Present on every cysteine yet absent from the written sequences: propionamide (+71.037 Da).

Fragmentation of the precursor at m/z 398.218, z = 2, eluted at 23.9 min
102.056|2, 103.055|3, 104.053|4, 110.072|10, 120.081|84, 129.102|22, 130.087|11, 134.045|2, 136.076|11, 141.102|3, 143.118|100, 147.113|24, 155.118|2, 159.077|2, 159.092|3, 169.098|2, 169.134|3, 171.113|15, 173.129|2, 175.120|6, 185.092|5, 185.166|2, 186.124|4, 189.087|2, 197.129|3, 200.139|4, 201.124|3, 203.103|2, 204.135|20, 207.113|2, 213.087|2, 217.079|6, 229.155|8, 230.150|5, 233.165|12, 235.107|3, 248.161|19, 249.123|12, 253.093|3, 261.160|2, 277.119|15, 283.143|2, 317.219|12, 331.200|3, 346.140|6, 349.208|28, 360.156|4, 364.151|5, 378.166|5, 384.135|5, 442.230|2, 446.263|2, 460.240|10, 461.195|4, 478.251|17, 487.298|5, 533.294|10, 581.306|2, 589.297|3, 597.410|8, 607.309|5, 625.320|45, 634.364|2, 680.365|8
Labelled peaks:
mz,ion
147.113,y(1)
248.161,y(2)
349.208,y(3)
478.251,y(4)
625.320,y(5)
171.113,b(2)
129.102,y(1)-18
130.087,y(1)-17
230.150,y(2)-18
331.200,y(3)-18
460.240,y(4)-18
607.309,y(5)-18
143.118,a(2)
185.092,int(TT-18)
203.103,int(TT)
249.123,int(FE-28)
277.119,int(FE)
360.156,int(FET-18)
378.166,int(FET)
102.056,imm(E)
120.081,imm(F)
Possible peptides: {"GLFETTK": "99%"}
Explained intensity: 68%; Bond coverage: 5 of 6; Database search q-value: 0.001; Order not shown by the fragments: G1-L2
Further peaks fit a co-eluting peptide: IFSEIGK (2+, m/z 397.23): y(2) 204.135, b(2) 261.160, y(3) 317.219, y(4) 446.263, y(5) 533.294, y(6) 680.365

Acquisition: The proteins underwent trypsin digestion. Spectra were acquired on Q Exactive.